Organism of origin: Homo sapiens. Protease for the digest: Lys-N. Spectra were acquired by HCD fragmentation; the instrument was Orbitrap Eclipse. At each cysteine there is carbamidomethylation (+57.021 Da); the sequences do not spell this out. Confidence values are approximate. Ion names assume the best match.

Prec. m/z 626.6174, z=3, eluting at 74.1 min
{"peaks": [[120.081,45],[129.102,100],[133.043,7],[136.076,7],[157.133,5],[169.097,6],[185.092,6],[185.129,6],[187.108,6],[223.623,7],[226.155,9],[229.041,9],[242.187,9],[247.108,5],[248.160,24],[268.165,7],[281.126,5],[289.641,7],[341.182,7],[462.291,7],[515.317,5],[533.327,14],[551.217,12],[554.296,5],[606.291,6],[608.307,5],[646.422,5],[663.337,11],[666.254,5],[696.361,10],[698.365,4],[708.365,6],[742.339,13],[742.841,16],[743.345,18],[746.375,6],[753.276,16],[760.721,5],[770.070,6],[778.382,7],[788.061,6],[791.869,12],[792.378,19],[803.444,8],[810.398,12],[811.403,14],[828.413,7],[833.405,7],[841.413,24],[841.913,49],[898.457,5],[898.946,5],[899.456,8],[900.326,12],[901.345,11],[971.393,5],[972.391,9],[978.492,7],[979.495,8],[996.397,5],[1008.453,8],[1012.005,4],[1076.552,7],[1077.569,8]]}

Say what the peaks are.
y(4) = 551.217, y(5) +D = 666.254, y(6) +S = 753.276, y(8) +AF = 971.393, b(5) = 663.337, b(6) +F = 810.398, b(8) +PA = 978.492, b(6)-18 = 792.378, immonium F = 120.081, immonium C(cam) = 133.043, immonium Y = 136.076, b(8) M+1 = 979.495

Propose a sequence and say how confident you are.
KYEELFPAFSDSREC (confident)

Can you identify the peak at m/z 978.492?
m/z 978.492 is assigned as b(8), that is, the first 8 residues (KYEELFPA), charge 1+.

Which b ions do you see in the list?
b5, b6 and b8.

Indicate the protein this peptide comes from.
Alpha-soluble NSF attachment protein (NAPA, P54920), residues 227 to 241.